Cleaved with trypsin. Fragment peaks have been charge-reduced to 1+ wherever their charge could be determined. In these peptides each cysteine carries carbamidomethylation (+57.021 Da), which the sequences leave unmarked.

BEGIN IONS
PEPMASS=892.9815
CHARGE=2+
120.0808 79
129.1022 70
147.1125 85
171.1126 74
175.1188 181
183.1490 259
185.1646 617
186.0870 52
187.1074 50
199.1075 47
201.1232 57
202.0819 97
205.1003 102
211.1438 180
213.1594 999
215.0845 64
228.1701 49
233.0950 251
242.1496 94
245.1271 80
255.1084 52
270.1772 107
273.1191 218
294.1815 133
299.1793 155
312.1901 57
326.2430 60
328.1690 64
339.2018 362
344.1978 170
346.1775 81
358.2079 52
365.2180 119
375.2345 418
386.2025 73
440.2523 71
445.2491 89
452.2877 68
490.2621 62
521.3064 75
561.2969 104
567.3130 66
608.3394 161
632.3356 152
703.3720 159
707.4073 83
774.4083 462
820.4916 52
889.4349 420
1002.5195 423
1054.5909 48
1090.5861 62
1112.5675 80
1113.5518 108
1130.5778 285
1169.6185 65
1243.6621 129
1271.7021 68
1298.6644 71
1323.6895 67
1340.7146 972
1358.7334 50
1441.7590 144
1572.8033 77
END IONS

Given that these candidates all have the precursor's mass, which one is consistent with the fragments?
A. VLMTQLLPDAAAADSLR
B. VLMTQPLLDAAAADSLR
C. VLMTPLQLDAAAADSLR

VLMTPLQLDAAAADSLR, choice C. The counts of b and y ions that match are 14 for A, 15 for B and 17 for C.

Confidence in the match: high
Ion assignments: 171.1126 (internal-TP-CO), 175.1188 (y1), 183.1490 (internal-PL-CO), 185.1646 (a2), 199.1075 (internal-TP), 201.1232 (internal-SL), 205.1003 (internal-MT-CO), 211.1438 (internal-PL), 213.1594 (b2), 215.0845 (internal-MT-H2O), 233.0950 (internal-MT), 242.1496 (internal-LQ), 294.1815 (internal-TPL-H2O), 312.1901 (internal-TPL), 328.1690 (internal-LMT-H2O), 339.2018 (internal-PLQ), 344.1978 (b3), 346.1775 (internal-LMT), 358.2079 (y3-NH3), 375.2345 (y3), 440.2523 (internal-TPLQ), 445.2491 (b4), 452.2877 (internal-PLQL), 490.2621 (y4), 561.2969 (y5), 567.3130 (internal-PLQLD), 632.3356 (y6), 703.3720 (y7), 774.4083 (y8), 889.4349 (y9), 1002.5195 (y10), 1112.5675 (y11-H2O), 1113.5518 (y11-NH3), 1130.5778 (y11), 1243.6621 (y12), 1323.6895 (y13-NH3), 1340.7146 (y13), 1441.7590 (y14), 1572.8033 (y15)